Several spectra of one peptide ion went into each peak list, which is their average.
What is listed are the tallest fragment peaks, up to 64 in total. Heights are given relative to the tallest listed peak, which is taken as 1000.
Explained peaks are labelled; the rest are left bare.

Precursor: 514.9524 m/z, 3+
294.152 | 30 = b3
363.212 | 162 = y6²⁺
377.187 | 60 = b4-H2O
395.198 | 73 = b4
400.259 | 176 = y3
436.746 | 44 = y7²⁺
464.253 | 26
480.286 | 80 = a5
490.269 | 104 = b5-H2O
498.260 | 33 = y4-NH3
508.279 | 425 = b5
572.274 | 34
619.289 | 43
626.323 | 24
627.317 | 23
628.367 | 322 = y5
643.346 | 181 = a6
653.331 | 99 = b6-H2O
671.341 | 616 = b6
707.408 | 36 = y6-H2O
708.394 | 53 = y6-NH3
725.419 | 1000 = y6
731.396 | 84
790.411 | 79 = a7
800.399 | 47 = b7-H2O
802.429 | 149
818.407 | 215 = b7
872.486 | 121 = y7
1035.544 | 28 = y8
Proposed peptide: HGVTLYFPIDKPR [99%]
PTMs: none; Calculated mass: 1541.8354 Da; Bond coverage: 7 of 12; Order taken from the database: H1-V3, I9-D10, K11-R13

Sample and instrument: The sample derives from Zea mays. How were the ions fragmented? By CID.